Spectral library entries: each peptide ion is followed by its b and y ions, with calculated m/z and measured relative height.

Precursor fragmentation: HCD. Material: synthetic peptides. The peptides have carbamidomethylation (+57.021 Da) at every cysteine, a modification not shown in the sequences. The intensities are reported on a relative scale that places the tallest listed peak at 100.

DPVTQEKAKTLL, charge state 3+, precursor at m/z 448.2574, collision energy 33
132.102 62 y1
213.087 44 b2
245.186 24 y2
312.155 11 b3
337.234 5 y6(2+)
346.234 3 y3
401.755 3 y7(2+)
465.785 14 y8(2+)
474.329 9 y4
516.308 100 y9(2+)
545.366 21 y5
565.843 53 y10(2+)
606.335 1 b11(2+)
614.369 9 y11(2+)
673.461 13 y6
802.503 14 y7
930.562 5 y8
1031.609 3 y9

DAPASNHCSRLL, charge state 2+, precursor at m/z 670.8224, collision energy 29
187.071 2 b2
284.124 4 b3
355.161 2 b4
393.208 2 y6(2+)
450.229 1 y7(2+)
488.319 3 y4
493.745 6 y8(2+)
529.264 4 y9(2+)
548.733 5 b10(2+)
577.790 100 y10(2+)
605.275 6 b11(2+)
613.309 20 y11(2+)
648.350 8 y5
693.295 1 b7
785.409 8 y6
899.452 5 y7
986.484 8 y8
1057.521 5 y9
1154.573 5 y10

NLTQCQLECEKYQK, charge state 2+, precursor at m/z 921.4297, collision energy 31
147.113 22 y1
228.134 100 b2
275.171 12 y2
329.182 34 b3
438.235 66 y3
566.330 41 y4
617.271 12 b5
693.313 34 y10(2+)
695.372 22 y5
745.330 9 b6
757.342 34 y11(2+)
807.866 88 y12(2+)
855.403 84 y6
984.445 88 y7
1097.530 81 y8
1225.588 38 y9
1385.619 78 y10
1513.677 9 y11
1614.725 9 y12

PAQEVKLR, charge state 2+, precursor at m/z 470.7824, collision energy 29
169.097 44 b2
175.119 31 y1
288.203 10 y2
297.156 28 b3
386.737 23 y6(2+)
416.298 17 y3
422.256 49 y7(2+)
426.198 11 b4
515.366 34 y4
525.267 9 b5
644.409 66 y5
772.468 100 y6
843.505 76 y7